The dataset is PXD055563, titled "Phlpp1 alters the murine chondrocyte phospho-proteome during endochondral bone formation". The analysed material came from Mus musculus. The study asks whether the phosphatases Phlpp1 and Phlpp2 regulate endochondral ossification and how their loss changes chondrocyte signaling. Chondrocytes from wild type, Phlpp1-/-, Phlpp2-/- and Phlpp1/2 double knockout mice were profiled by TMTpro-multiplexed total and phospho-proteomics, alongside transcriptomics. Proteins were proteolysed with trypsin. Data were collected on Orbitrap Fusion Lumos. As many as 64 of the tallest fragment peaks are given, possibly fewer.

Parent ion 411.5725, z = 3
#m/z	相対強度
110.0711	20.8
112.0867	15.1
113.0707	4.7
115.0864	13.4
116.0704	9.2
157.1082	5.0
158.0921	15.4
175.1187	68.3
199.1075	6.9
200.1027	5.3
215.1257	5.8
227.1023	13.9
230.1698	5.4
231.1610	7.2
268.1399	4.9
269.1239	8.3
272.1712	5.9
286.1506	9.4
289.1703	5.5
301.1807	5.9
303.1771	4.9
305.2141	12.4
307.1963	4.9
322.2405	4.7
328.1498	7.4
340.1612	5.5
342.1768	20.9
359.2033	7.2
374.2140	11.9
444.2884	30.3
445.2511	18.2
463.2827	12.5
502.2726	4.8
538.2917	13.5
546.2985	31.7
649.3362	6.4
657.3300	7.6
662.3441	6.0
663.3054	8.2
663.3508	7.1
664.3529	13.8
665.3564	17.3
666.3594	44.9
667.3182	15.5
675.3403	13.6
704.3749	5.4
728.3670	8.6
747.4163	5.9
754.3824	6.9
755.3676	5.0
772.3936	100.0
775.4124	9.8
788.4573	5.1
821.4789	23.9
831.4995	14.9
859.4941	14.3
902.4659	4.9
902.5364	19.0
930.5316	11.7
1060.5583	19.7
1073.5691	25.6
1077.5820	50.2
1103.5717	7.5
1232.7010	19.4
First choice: [+304.2071]-RPETAAQR - 0.99
PTMs: a TMTpro tag on the N-terminus | Precursor error: -0.1 ppm | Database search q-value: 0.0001 | Organism: Mus musculus | Neutral mass: 1231.696 Da | Order not fixed by the main ion series: none
Interpreted peaks: y7 = 772.3936; y1 = 175.1187; y5 = 546.2985; prec = 1232.7010; a6 = 902.5364; y4 = 445.2511; y1-NH3 = 158.0921; immonium R-NH3 = 112.0867; a5 = 831.4995; b5 = 859.4941; y6 = 675.3403; whole tag = 305.2141; y3 = 374.2140; b6 = 930.5316; y2-NH3 = 286.1506; y6-H2O = 657.3300; int. PET = 328.1498; b1(2+) = 231.1610; y7-H2O = 754.3824; b4 = 788.4573; y7-NH3 = 755.3676; y1-H2O = 157.1082; y2 = 303.1771